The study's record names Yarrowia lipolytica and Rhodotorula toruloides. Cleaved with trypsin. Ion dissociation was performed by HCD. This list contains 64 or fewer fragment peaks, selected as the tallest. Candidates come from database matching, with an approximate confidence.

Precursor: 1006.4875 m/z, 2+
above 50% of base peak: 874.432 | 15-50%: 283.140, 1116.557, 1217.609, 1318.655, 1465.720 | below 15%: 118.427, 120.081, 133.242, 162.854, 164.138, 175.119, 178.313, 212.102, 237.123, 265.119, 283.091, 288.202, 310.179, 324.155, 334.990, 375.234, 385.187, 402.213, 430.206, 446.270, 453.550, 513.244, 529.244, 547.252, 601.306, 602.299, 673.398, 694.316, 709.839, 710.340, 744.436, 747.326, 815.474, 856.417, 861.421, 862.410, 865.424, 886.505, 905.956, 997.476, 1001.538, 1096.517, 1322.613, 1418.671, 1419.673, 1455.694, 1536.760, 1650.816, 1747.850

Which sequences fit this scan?
* TYPNAFTTDDAAANLASLR (confidence 0.99)

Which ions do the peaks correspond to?
120.081 immonium F; 175.119 y1; 212.102 int(PN); 237.123 a2; 265.119 b2; 283.140 int(PNA); 288.202 y2; 375.234 y3; 430.206 int(PNAF); 446.270 y4; 529.244 b5-H2O; 547.252 b5; 673.398 y6; 694.316 b6; 744.436 y7; 815.474 y8; 865.424 y17-H2O++; 874.432 y17++; 886.505 y9; 997.476 precursor-H2O++; 1001.538 y10; 1116.557 y11; 1217.609 y12; 1318.655 y13; 1465.720 y14; 1536.760 y15; 1650.816 y16; 1747.850 y17

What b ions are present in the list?
b2, b5 and b6.

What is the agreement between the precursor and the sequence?
Since the calculated m/z is 1006.4896, the error works out to -2.1 ppm.

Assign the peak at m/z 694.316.
It is b6 at m/z 694.316: the first 6 residues (TYPNAF), charge 1+.